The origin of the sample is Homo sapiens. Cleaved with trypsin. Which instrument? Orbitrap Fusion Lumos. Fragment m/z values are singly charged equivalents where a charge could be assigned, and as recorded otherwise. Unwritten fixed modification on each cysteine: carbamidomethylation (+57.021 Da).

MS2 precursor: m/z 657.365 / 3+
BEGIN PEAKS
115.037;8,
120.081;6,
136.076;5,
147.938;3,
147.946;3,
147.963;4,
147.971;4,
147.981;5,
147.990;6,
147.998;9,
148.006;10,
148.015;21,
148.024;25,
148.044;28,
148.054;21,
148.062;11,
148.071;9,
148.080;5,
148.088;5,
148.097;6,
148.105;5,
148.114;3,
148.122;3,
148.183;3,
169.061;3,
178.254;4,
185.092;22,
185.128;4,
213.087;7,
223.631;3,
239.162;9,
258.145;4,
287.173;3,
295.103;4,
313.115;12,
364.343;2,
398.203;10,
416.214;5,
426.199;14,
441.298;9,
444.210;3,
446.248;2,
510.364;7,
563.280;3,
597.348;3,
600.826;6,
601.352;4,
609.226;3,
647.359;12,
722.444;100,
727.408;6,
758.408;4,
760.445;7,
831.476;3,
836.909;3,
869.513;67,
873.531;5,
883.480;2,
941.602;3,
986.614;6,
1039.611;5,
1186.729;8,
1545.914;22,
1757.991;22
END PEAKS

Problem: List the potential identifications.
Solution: DPPDPYVSLLLLPDK(+8.01)NR(+10.01)
Probability: 0.99
Lower-ranked matches: none close

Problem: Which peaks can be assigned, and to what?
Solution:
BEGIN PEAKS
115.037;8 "?",
120.081;6 "?",
136.076;5 "Y immonium",
147.938;3 "?",
147.946;3 "?",
147.963;4 "?",
147.971;4 "?",
147.981;5 "?",
147.990;6 "?",
147.998;9 "?",
148.006;10 "?",
148.015;21 "?",
148.024;25 "?",
148.044;28 "?",
148.054;21 "?",
148.062;11 "?",
148.071;9 "?",
148.080;5 "?",
148.088;5 "?",
148.097;6 "?",
148.105;5 "?",
148.114;3 "?",
148.122;3 "?",
148.183;3 "?",
169.061;3 "?",
178.254;4 "?",
185.092;22 "a2",
185.128;4 "y1",
213.087;7 "b2",
223.631;3 "?",
239.162;9 "?",
258.145;4 "?",
287.173;3 "?",
295.103;4 "?",
313.115;12 "?",
364.343;2 "?",
398.203;10 "?",
416.214;5 "?",
426.199;14 "?",
441.298;9 "?",
444.210;3 "?",
446.248;2 "?",
510.364;7 "?",
563.280;3 "?",
597.348;3 "?",
600.826;6 "?",
601.352;4 "?",
609.226;3 "?",
647.359;12 "y5",
722.444;100 "?",
727.408;6 "?",
758.408;4 "?",
760.445;7 "y6",
831.476;3 "?",
836.909;3 "?",
869.513;67 "?",
873.531;5 "y7",
883.480;2 "?",
941.602;3 "?",
986.614;6 "y8",
1039.611;5 "?",
1186.729;8 "y10",
1545.914;22 "y13",
1757.991;22 "y15"
END PEAKS

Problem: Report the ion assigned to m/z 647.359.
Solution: What appears at m/z 647.359 is y5, namely the last 5 residues (PDKNR), charge 1+.

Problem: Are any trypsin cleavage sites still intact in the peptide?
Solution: None present.

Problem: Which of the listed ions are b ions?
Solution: b2.